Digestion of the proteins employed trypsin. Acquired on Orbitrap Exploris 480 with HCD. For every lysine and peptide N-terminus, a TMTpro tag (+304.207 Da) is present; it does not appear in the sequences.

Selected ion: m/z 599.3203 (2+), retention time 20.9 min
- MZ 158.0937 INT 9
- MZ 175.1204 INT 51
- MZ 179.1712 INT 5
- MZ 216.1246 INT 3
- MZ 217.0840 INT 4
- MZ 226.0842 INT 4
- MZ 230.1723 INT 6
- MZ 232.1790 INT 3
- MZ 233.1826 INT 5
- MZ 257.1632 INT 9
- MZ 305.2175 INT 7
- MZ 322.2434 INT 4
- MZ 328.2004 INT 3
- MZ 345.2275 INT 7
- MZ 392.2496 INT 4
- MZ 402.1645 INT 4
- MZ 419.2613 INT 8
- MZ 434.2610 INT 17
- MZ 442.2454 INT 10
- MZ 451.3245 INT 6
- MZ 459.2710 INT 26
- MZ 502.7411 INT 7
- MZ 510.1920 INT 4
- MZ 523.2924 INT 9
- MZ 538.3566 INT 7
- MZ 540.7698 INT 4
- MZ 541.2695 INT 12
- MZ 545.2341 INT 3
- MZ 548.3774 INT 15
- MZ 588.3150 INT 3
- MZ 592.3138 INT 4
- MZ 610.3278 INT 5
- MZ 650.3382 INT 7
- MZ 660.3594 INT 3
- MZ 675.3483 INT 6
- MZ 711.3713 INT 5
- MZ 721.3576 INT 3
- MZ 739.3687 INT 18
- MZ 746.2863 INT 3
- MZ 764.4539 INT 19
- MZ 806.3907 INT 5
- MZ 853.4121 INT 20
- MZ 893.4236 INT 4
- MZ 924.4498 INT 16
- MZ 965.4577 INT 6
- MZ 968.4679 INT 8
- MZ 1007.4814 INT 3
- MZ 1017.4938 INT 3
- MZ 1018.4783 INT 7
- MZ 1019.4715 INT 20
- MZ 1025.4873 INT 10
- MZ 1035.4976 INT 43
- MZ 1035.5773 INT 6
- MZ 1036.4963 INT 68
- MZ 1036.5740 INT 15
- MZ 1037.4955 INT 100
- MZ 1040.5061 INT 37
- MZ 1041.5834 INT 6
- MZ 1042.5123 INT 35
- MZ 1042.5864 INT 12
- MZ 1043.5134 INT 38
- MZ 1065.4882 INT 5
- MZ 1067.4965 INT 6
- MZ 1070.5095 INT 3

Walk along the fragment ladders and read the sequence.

The precursor's neutral mass is 1196.626 Da, given m/z 599.3203 and charge 2+.

Reading the y ions from the C-terminus, with water plus a proton (19.018) as the start:
y1 175.1204: +156.1026 = R
y3 345.2275: +170.1071 = a gap that may be A + V, or G + L/I (this step gives no order)
y4 459.2710: +114.0435 = N
y5 588.3150: +129.0440 = E
y6 675.3483: +87.0333 = S
y7 806.3907: +131.0424 = M
Between the last y ion and the whole peptide (MH+): 391.24 = S with the terminal +304.21

b series (read from the N-terminus; start 1.007, a proton):
b1 392.2496: +391.2423 = S with the terminal +304.21
b2 523.2924: +131.0428 = M
b3 610.3278: +87.0354 = S
b4 739.3687: +129.0409 = E
b5 853.4121: +114.0434 = N
b6 924.4498: +71.0377 = A
Interval from the last b ion to the full peptide (MH+ less H2O): 255.17 = a gap that may be R + V (this step gives no order)

Joining the ladders at b 924.4498 and y 175.1204: 99.07 = V

The peptide that matches is SMSENAVR, with a calculated mass of 1196.614 Da.

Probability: 0.99
Marked peaks:
| m/z | ion |
|---|---|
| 175.1204 | y1 |
| 345.2275 | y3 |
| 459.2710 | y4 |
| 588.3150 | y5 |
| 675.3483 | y6 |
| 806.3907 | y7 |
| 392.2496 | b1 |
| 523.2924 | b2 |
| 610.3278 | b3 |
| 739.3687 | b4 |
| 853.4121 | b5 |
| 924.4498 | b6 |
| 158.0937 | y1-NH3 |
| 257.1632 | y2-NH3 |
| 328.2004 | y3-NH3 |
| 442.2454 | y4-NH3 |
| 592.3138 | b3-H2O |
| 721.3576 | b4-H2O |
| 711.3713 | a4 |
| 402.1645 | internal SENA |
| 305.2175 | tag ion |